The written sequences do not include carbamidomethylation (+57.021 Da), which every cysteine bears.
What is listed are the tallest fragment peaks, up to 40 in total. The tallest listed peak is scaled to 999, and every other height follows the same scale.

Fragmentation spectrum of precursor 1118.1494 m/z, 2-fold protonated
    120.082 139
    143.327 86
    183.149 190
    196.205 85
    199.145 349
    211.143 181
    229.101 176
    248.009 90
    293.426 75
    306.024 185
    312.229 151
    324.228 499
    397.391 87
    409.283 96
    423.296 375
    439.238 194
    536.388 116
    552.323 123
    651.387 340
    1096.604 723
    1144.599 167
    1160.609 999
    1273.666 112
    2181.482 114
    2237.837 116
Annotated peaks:
1160.609	y10
199.145	b2 +VV
312.229	b3 +L
409.283	b4 +P
1096.604	y10-CH4SO
324.228	internal PIL
423.296	internal PILV
439.238	internal LPMP
552.323	internal PMPIL
651.387	internal PMPILV
Interpretation: VVLPMPILVLPPIVM(ox)SMLEK (50%) or VVLPMPILVLPPIVMSM(ox)LEK (35%)
Too few site-determining ions to place the modification firmly.
Measured neutral mass: 2234.284 Da

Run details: Sample species: Homo sapiens. enzyme=trypsin. Instrument of acquisition: Q Exactive HF.